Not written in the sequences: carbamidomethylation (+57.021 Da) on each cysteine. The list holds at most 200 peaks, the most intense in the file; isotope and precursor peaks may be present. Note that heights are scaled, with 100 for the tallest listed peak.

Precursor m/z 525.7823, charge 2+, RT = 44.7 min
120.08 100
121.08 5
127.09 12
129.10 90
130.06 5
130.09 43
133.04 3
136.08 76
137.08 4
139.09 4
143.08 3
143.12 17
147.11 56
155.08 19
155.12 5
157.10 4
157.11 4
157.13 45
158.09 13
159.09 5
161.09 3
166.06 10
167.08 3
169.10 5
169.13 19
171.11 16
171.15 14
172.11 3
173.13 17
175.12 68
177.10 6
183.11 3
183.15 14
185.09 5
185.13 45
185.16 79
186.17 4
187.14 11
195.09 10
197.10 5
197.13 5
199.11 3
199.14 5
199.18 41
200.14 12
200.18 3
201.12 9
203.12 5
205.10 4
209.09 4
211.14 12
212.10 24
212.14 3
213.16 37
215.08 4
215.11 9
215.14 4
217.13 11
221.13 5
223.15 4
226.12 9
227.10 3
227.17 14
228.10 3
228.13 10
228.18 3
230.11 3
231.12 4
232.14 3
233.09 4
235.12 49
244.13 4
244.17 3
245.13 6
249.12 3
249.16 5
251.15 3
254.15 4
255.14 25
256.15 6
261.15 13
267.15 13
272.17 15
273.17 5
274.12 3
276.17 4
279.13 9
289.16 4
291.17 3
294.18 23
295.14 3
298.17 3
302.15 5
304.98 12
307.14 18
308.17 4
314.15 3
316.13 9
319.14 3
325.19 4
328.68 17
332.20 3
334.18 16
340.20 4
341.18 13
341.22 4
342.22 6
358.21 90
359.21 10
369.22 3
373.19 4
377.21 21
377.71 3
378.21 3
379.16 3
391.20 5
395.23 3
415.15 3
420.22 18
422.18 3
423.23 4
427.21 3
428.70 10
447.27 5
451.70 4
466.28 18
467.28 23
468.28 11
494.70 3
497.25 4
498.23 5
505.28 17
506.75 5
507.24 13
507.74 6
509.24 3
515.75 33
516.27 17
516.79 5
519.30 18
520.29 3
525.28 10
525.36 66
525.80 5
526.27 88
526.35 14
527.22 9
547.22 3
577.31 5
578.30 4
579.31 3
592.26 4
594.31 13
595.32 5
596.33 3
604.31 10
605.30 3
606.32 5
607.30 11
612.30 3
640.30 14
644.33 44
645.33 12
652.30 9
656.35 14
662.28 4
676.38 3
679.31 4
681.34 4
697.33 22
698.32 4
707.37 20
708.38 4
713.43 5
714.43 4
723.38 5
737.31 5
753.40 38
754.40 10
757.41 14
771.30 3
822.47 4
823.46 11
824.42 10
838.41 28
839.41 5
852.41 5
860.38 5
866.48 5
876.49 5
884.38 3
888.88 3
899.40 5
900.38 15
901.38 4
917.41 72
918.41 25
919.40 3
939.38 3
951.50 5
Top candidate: VLMTTFPNK (confidence 99%)
Modifications: none | Mass error: -7.5 ppm | Share of listed intensity explained: 25% | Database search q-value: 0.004 | From protein: NSFL1 cofactor p47 (Nsfl1c, Q9CZ44) | Cleavage: one end was not made by the enzyme | Residues whose order the peaks leave open: none
Assignments: imm. F = 120.08; y3 = 358.21; y1-H2O = 129.10; a2 = 185.16; y1 = 147.11; y1-NH3 = 130.09; b2 = 213.16; y7 = 838.41; y6 = 707.37; y4 = 505.28; y2 = 261.15; y3-NH3 = 341.18; y3 13C = 359.21; y5 = 606.32; imm. F 13C = 121.08; parent-H2O^2 = 516.79; y7 13C = 839.41; y8 = 951.50; y3-H2O = 340.20; y2-NH3 = 244.13; a2 13C = 186.17

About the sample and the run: Species of origin: Mus musculus. Recorded for this sample: material: male germ cells; fraction: fraction 5. Digestion protease: trypsin. The measurements used Q Exactive HF as the mass spectrometer and HCD for fragmentation.